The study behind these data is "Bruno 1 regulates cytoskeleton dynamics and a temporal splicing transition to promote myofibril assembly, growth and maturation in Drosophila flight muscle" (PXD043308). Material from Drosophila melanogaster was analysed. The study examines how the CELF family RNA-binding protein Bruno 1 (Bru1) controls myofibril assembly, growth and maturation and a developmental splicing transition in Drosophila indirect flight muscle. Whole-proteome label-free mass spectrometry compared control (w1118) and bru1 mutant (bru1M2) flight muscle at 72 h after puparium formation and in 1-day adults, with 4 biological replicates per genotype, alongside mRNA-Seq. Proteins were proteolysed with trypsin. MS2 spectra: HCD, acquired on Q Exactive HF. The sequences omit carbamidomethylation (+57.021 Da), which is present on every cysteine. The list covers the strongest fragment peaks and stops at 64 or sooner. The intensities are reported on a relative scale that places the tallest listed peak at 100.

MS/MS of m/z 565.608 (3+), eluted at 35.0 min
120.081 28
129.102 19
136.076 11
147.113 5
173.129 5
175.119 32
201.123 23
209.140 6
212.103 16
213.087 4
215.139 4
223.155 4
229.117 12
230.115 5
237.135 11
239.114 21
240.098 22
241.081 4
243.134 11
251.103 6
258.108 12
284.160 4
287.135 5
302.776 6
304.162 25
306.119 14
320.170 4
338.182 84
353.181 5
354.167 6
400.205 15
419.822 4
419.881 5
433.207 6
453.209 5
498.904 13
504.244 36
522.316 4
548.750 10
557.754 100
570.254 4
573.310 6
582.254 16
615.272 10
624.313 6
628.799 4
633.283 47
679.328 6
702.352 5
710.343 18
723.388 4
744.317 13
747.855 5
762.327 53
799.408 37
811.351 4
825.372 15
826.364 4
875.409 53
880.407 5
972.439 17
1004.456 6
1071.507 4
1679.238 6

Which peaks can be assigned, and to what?
175.12 -> y1 +R, 453.21 -> y3 +DY, 582.25 -> y4 +E, 710.34 -> y5 +K, 825.37 -> y6 +D, 972.44 -> y7 +F, 1071.51 -> y8 +V, 628.80 -> y10^2 +GQ, 747.86 -> y12^2 +HT, 498.90 -> y12^3, 201.12 -> b2 +VT, 338.18 -> b3 +H, 624.31 -> b6 +TGQ, 723.39 -> b7 +V, 679.33 -> b12^2, 320.17 -> b3-H2O, 353.18 -> b7-H2O^2, 173.13 -> a2, 287.14 -> internal TGQ, 120.08 -> imm F, 136.08 -> imm Y

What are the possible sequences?
VTHTGQVFDKEDYR
Chance of being right: 99%